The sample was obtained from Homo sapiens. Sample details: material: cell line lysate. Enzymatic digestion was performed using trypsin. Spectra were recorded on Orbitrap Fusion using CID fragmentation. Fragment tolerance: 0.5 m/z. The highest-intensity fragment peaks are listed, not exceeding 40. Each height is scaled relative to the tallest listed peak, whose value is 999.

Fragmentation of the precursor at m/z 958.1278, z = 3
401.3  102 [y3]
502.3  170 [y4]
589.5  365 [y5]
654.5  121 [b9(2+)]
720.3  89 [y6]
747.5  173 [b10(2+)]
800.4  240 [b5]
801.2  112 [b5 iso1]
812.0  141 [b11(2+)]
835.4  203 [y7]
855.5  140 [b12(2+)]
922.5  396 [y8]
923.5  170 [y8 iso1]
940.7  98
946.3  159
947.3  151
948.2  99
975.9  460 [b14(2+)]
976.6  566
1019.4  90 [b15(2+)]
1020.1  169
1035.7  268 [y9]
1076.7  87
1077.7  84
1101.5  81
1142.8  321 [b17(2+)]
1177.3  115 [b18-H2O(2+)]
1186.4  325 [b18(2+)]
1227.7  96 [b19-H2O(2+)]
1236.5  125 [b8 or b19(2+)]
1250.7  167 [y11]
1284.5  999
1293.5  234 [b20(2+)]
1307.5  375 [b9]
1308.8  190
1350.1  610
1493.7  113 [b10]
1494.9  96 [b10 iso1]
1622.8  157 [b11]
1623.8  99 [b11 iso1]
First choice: (+229.16)-ENLDVFC(+57.02)EAWESQISDMSTLLR
Assignment confidence: 99%
Elemental formula: C121[13C]4H195N30[15N]O42S2 | Matched intensity: 62% | Bonds covered: 13 of 21 | Organism: Homo sapiens | Order not shown by the fragments: E1-V5, F6-A9, L21-R22